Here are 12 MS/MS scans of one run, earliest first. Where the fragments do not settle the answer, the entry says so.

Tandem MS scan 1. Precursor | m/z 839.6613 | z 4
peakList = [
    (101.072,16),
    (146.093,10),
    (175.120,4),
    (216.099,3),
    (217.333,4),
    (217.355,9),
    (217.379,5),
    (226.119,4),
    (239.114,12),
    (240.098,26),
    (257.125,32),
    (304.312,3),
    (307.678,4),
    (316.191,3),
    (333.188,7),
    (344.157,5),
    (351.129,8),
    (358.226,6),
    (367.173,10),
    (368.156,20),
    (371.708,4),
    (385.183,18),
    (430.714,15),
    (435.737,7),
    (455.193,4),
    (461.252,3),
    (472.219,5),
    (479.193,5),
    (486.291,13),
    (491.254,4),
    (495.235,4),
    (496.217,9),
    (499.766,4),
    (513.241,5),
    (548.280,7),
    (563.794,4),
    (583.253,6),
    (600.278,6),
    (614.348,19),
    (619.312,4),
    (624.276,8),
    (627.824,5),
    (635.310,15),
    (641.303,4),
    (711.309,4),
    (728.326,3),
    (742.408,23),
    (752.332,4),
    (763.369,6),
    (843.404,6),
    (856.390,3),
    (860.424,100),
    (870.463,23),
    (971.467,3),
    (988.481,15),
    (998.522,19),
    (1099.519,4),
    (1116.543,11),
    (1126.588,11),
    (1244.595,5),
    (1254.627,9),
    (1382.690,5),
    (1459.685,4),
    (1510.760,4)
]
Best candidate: [+229.1629]-QQQQQQQQQQQQQSQQQQPQSSQGTR selected as M+2
Certainty: strong
Competing matches: nothing close
Assignments: 101.072 is imm. Q, 175.120 is y(1)+, 216.099 is internal-QS, 226.119 is internal-QP, 257.125 is internal-QQ, 333.188 is y(3)+, 344.157 is internal-QQS, 358.226 is b(1)+, 385.183 is internal-QQQ, 430.714 is y(8)++, 461.252 is y(4)+, 486.291 is b(2)+, 513.241 is internal-QQQQ, 548.280 is y(5)+, 614.348 is b(3)+, 635.310 is y(6)+, 742.408 is b(4)+, 763.369 is y(7)+, 843.404 is y(8)-NH3+, 860.424 is y(8)+, 870.463 is b(5)+, 971.467 is y(9)-NH3+, 988.481 is y(9)+, 998.522 is b(6)+, 1099.519 is y(10)-NH3+, 1116.543 is y(10)+, 1126.588 is b(7)+, 1244.595 is y(11)+, 1254.627 is b(8)+, 1382.690 is b(9)+, 1459.685 is y(13)+, 1510.760 is b(10)+

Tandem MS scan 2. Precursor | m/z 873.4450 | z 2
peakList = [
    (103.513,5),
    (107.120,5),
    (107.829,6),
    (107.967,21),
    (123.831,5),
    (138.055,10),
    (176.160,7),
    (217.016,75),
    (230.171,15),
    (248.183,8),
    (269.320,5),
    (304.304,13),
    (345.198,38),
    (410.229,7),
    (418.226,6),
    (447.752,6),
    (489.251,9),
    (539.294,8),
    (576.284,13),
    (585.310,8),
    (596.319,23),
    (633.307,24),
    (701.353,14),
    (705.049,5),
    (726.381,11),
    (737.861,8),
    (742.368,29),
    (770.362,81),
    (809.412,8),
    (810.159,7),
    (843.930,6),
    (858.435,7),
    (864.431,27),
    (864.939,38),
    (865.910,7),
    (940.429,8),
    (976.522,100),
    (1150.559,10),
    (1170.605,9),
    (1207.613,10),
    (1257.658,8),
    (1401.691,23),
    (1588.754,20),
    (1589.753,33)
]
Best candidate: [+229.1629]-DGSSGHP[+15.9949]GPIGPP[+15.9949]GPR
Certainty: moderate
Competing matches: nothing close
Assignments: 230.171 is tag ion, 345.198 is b(1)+, 489.251 is b(3)+, 539.294 is y(5)+, 576.284 is b(4)+, 596.319 is y(6)+, 633.307 is b(5)+, 701.353 is y(15)++, 737.861 is b(14)++, 742.368 is a(6)+, 770.362 is b(6)+, 864.431 is precursor-H2O++, 864.939 is precursor-NH3++, 940.429 is b(8)+, 976.522 is y(10)+, 1150.559 is b(10)+, 1170.605 is y(12)+, 1207.613 is b(11)+, 1257.658 is y(13)+, 1401.691 is y(15)+

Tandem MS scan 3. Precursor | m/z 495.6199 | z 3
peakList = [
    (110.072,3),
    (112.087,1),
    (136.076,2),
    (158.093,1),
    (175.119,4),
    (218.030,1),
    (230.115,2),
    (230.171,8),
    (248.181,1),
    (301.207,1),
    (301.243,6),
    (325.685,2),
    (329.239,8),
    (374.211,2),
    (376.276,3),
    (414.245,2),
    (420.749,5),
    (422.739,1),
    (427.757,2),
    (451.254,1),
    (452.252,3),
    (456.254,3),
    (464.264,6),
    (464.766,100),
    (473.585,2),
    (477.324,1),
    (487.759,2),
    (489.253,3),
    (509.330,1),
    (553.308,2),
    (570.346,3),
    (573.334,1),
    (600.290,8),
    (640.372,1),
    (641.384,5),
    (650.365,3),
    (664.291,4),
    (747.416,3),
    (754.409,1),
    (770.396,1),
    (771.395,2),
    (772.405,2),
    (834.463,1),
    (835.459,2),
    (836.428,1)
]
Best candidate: [+229.1629]-APTAAPPPPPPSR
Certainty: strong
Competing matches: nothing close
Assignments: 112.087 is imm. R-NH3, 158.093 is y(1)-NH3+, 175.119 is y(1)+, 230.171 is tag ion, 301.207 is b(1)+, 325.685 is y(6)++, 374.211 is y(7)++, 422.739 is y(8)++, 456.254 is y(4)+, 553.308 is y(5)+, 570.346 is b(4)+, 641.384 is b(5)+, 650.365 is y(6)+, 747.416 is y(7)+

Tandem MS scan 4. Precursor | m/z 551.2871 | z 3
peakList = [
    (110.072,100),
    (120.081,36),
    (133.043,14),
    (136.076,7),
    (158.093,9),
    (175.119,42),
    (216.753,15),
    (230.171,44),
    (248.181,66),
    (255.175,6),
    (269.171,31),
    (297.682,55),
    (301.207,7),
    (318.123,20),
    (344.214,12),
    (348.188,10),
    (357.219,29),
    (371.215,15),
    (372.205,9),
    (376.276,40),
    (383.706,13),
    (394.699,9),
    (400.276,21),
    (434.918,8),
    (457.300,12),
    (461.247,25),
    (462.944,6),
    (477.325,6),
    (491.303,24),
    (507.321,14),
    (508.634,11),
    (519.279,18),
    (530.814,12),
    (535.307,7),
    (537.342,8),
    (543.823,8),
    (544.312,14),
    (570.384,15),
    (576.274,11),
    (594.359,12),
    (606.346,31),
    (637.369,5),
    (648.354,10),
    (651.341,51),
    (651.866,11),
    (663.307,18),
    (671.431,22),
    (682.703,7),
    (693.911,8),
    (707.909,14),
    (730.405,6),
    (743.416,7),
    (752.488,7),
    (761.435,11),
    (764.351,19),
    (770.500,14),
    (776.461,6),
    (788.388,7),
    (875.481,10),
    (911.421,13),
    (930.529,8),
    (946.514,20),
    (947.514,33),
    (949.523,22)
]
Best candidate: [+229.1629]-AVHGFFTSN[+0.9840]NATR
Certainty: strong
Competing matches: nothing close
Assignments: 110.072 is imm. H, 120.081 is imm. F, 158.093 is y(1)-NH3+, 175.119 is y(1)+, 230.171 is tag ion, 269.171 is b(3)++, 297.682 is b(4)++, 301.207 is b(1)+, 371.215 is b(5)++, 400.276 is b(2)+, 461.247 is y(4)+, 576.274 is y(5)+, 594.359 is b(4)+, 663.307 is y(6)+, 764.351 is y(7)+, 911.421 is y(8)+

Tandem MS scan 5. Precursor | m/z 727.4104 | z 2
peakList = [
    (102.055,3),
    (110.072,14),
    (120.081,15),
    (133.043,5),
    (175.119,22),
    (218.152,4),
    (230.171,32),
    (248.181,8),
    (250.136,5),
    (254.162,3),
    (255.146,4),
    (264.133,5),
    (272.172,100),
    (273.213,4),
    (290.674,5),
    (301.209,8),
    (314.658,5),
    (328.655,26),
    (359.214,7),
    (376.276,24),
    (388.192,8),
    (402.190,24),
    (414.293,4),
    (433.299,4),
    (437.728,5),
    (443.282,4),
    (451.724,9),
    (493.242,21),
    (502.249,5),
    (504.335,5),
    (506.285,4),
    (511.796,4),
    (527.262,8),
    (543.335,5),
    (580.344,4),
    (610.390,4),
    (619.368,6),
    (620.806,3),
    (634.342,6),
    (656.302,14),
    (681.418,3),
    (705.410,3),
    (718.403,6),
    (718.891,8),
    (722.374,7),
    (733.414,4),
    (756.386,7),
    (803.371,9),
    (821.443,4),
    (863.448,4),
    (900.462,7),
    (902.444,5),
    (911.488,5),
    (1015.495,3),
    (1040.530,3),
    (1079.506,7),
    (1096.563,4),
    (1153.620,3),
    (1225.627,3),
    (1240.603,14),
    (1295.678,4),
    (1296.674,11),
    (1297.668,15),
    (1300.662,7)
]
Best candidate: [+229.1629]-AIEHTLQWAR
Certainty: moderate
Competing matches: nothing close
Assignments: 102.055 is imm. E, 110.072 is imm. H, 175.119 is y(1)+, 230.171 is tag ion, 273.213 is a(1)+, 301.209 is b(1)+, 414.293 is b(2)+, 511.796 is b(7)++, 543.335 is b(3)+, 718.403 is precursor-H2O++, 911.488 is y(7)+, 1040.530 is y(8)+, 1153.620 is y(9)+

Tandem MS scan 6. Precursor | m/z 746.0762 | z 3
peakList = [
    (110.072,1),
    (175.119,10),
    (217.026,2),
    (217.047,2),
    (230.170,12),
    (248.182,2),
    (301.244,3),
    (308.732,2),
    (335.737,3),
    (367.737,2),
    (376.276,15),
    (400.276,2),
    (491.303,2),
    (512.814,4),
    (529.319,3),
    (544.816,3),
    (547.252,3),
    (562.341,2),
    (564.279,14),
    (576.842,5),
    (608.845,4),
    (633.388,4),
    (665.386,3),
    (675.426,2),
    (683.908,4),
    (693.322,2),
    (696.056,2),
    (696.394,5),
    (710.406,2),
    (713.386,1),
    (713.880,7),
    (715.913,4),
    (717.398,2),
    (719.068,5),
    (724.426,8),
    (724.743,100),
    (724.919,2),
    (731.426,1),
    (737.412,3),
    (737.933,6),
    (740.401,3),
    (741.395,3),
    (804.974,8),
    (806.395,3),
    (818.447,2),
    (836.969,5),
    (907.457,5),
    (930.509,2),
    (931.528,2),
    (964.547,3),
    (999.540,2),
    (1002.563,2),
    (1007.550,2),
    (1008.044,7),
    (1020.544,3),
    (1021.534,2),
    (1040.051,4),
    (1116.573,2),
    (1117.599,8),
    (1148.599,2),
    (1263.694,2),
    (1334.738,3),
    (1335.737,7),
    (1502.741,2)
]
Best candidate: [+229.1629]-M[+15.9949]K[+229.1629]PQEQLTLEPYER
Certainty: very strong
Competing matches: nothing close
Assignments: 175.119 is y(1)+, 230.170 is tag ion, 367.737 is b(2)++, 544.816 is b(5)++, 547.252 is y(4)-NH3+, 564.279 is y(4)+, 608.845 is b(6)++, 665.386 is b(7)++, 693.322 is y(5)+, 715.913 is b(8)++, 724.743 is precursor-CH4SO+++, 740.401 is precursor-NH3+++, 836.969 is b(10)++, 907.457 is y(7)+, 930.509 is y(13)++, 1020.544 is y(8)+, 1148.599 is y(9)+, 1502.741 is y(12)+

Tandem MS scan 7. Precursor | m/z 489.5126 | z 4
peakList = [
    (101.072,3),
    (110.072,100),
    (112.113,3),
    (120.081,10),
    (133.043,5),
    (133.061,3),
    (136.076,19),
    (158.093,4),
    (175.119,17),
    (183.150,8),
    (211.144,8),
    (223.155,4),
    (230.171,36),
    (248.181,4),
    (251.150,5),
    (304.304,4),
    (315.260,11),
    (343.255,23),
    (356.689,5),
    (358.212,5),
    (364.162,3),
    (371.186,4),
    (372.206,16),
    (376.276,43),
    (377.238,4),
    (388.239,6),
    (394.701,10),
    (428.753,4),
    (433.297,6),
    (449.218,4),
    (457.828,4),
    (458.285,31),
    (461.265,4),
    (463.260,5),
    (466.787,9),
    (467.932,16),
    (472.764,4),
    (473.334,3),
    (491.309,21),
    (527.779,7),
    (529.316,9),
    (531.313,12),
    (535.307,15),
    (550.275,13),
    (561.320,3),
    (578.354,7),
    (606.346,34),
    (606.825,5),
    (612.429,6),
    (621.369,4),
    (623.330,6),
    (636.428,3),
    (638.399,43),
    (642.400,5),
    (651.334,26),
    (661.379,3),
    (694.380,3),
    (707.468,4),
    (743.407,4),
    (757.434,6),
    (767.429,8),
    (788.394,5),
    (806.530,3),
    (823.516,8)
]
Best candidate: [+229.1629]-GTFAHLS[-18.0106]ELHC[+57.0215]DK[+229.1629]
Certainty: strong
Competing matches: [+229.1629]-GTFAHLSE[-18.0106]LHC[+57.0215]DK[+229.1629] (very weak)
The peaks do not settle the modification site.
Assignments (first sequence): 110.072 is imm. H, 120.081 is imm. F, 133.043 is imm. C(cam), 223.155 is internal-HL-CO, 230.171 is tag ion, 251.150 is internal-HL, 372.206 is b(5)++, 376.276 is y(1)+, 388.239 is b(2)+, 394.701 is y(4)++, 428.753 is b(6)++, 449.218 is internal-HLS[-18.0106]E, 463.260 is b(7)++, 491.309 is y(2)+, 527.779 is b(8)++, 535.307 is b(3)+, 550.275 is y(7)++, 578.354 is a(4)+, 606.346 is b(4)+, 606.825 is y(8)++, 651.334 is y(3)+, 743.407 is b(5)+, 788.394 is y(4)+

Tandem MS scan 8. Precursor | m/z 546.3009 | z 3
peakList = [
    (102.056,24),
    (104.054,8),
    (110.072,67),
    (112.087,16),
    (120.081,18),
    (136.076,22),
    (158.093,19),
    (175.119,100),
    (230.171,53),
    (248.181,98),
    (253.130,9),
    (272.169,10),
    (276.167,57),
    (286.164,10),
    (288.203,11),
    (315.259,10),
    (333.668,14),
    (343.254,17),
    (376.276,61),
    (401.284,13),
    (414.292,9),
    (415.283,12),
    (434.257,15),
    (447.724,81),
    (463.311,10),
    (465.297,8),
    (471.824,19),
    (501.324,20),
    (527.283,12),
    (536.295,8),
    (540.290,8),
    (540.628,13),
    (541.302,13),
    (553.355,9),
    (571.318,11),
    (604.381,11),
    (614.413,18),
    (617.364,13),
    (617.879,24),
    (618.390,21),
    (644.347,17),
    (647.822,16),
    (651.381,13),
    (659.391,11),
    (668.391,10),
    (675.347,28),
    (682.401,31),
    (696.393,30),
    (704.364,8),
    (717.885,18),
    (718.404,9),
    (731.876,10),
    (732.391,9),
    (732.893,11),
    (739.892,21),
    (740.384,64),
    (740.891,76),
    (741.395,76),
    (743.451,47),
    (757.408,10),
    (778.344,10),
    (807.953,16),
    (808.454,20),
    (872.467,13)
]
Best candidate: [+229.1629]-IASLEVENQNLR, carrying a sodium ion in place of a proton (+21.982 Da) at an undetermined site
Certainty: strong
Competing matches: nothing close
Assignments: 102.056 is imm. E, 112.087 is imm. R-NH3, 158.093 is y(1)-NH3+, 175.119 is y(1)+, 230.171 is tag ion, 288.203 is y(2)+, 315.259 is a(1)+, 343.254 is b(1)+, 414.292 is b(2)+, 447.724 is y(7)++, 501.324 is b(3)+, 540.628 is precursor-NH3+++, 614.413 is b(4)+, 644.347 is y(5)+, 647.822 is y(11)++, 743.451 is b(5)+, 778.344 is y(6)-NH3+

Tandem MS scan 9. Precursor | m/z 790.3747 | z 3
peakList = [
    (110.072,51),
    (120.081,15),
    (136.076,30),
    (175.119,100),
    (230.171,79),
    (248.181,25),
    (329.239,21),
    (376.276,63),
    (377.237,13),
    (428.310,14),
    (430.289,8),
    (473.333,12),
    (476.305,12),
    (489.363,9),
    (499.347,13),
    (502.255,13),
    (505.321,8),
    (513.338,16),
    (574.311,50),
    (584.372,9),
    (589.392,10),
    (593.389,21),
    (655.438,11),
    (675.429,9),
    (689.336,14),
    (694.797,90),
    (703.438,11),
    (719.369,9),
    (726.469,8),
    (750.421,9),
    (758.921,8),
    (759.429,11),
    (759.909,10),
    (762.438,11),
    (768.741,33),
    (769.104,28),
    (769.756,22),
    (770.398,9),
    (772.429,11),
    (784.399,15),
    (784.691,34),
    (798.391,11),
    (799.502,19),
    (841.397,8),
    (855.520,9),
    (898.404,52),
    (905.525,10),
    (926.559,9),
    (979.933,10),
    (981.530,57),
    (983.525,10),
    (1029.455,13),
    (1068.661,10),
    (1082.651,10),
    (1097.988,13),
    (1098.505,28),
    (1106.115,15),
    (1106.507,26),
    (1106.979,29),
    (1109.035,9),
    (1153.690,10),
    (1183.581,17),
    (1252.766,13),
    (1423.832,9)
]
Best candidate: no reliable match

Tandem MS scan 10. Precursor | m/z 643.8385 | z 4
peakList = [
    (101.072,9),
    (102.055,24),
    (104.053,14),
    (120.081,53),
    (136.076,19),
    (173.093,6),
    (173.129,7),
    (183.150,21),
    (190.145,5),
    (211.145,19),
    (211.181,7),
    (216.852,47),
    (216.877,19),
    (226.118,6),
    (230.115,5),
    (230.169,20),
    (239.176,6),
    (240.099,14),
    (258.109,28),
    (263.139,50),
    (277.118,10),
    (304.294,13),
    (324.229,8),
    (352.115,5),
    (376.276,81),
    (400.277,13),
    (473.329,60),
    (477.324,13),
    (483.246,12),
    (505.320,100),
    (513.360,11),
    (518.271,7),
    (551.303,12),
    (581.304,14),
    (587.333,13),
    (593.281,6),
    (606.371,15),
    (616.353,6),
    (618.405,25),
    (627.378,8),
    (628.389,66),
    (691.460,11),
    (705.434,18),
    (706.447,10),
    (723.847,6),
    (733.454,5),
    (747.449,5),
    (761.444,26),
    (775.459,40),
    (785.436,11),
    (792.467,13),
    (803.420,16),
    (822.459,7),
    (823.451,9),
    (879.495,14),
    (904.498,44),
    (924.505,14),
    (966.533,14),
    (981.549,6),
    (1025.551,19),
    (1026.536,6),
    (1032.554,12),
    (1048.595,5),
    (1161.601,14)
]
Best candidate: [+229.1629]-VALDFEQEMATAASSSSLEK[+229.1629]
Certainty: very strong
Competing matches: nothing close
Assignments: 101.072 is imm. Q, 102.055 is imm. E, 104.053 is imm. M, 120.081 is imm. F, 173.093 is internal-AT, 230.115 is internal-AAS, 230.169 is tag ion, 240.099 is internal-EQ-H2O, 258.109 is internal-EQ, 277.118 is internal-FE, 376.276 is y(1)+, 400.277 is b(2)+, 505.320 is y(2)+, 513.360 is b(3)+, 618.405 is y(3)+, 628.389 is b(4)+, 705.434 is y(4)+, 775.459 is b(5)+, 792.467 is y(5)+, 879.495 is y(6)+, 904.498 is b(6)+, 966.533 is y(7)+, 1032.554 is b(7)+, 1161.601 is b(8)+

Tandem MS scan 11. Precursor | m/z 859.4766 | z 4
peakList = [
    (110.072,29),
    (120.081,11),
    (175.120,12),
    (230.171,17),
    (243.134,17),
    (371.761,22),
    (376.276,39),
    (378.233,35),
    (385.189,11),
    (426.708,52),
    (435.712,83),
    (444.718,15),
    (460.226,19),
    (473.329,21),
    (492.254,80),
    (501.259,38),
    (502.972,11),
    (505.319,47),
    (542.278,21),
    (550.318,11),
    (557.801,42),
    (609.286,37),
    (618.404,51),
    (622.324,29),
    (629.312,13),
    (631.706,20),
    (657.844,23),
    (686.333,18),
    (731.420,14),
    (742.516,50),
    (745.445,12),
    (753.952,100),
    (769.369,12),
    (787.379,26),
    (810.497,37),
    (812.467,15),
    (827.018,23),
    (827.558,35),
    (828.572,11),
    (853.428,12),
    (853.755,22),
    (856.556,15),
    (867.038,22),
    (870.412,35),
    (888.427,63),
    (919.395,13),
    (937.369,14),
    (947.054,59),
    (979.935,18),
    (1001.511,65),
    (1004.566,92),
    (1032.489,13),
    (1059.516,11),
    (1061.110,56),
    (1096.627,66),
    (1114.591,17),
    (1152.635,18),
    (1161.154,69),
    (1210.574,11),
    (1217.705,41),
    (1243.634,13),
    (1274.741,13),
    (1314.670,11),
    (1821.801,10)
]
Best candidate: [+229.1629]-DGS[-18.0106]ASGTTLLEALDC[+57.0215]ILPPTRPTDK[+229.1629]PLR
Certainty: weak
Competing matches: [+229.1629]-D[-18.0106]GSASGTTLLEALDC[+57.0215]ILPPTRPTDK[+229.1629]PLR (very weak); [+229.1629]-DGSAS[-18.0106]GTTLLEALDC[+57.0215]ILPPTRPTDK[+229.1629]PLR (very weak); [+229.1629]-DGSASGT[-18.0106]TLLEALDC[+57.0215]ILPPTRPTDK[+229.1629]PLR (very weak)
The peaks do not settle the modification site.
Assignments (first sequence): 175.120 is y(1)+, 230.171 is tag ion, 243.134 is internal-LE, 371.761 is y(4)++, 502.972 is y(11)+++, 542.278 is b(4)+, 629.312 is b(5)+, 631.706 is y(14)+++, 686.333 is b(6)+, 731.420 is y(17)+++, 742.516 is y(4)+, 745.445 is y(11)-NH3++, 753.952 is y(11)++, 769.369 is b(7)-H2O+, 787.379 is b(7)+, 810.497 is y(12)++, 867.038 is y(13)++, 870.412 is b(8)-H2O+, 888.427 is b(8)+, 947.054 is y(14)++, 1001.511 is b(9)+, 1004.566 is y(15)++, 1061.110 is y(16)++, 1096.627 is y(17)++, 1114.591 is b(10)+, 1152.635 is y(18)-NH3++, 1161.154 is y(18)++, 1243.634 is b(11)+, 1314.670 is b(12)+

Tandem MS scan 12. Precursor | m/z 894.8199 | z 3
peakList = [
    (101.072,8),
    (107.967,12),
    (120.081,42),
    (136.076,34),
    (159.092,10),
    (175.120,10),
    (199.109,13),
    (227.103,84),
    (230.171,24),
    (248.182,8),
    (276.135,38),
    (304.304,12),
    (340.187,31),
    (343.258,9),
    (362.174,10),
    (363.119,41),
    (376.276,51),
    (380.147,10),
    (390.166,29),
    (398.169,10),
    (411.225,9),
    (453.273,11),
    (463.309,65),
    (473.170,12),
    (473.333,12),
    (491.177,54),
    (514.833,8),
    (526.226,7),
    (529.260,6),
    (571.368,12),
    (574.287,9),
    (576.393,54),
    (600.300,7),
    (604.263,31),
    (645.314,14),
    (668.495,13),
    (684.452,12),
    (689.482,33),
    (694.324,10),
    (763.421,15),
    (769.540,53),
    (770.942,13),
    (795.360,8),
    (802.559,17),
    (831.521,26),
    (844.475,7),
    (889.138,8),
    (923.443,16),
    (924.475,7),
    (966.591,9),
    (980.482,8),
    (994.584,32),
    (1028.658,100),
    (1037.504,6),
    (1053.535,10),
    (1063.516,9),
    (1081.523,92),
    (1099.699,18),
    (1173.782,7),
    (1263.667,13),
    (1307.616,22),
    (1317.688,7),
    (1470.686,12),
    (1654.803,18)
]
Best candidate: [+229.1629]-TW[+31.9898]TLC[+57.0215]GTPEYLAPEIILSK[+229.1629]
Certainty: strong
Competing matches: nothing close
Assignments: 136.076 is imm. Y, 159.092 is imm. W, 199.109 is internal-TP, 227.103 is internal-PE, 230.171 is tag ion, 340.187 is internal-PEI, 376.276 is y(1)+, 390.166 is internal-PEY, 411.225 is internal-LAPE, 453.273 is internal-PEII, 463.309 is y(2)+, 514.833 is y(7)++, 574.287 is internal-PEYLA, 576.393 is y(3)+, 689.482 is y(4)+, 763.421 is b(4)+, 802.559 is y(5)+, 980.482 is b(6)+, 1028.658 is y(7)+, 1063.516 is b(7)-H2O+, 1081.523 is b(7)+, 1099.699 is y(8)+, 1307.616 is b(9)+, 1470.686 is b(10)+, 1654.803 is b(12)+

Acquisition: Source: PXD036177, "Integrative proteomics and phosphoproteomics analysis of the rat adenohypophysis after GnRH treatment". The sample is from Rattus norvegicus. The sample: material: adenohypophysis; multiplexed conditions: negative control and GnRH (gonadorelin) treated. Digest: trypsin. Acquired on Q Exactive HF with HCD.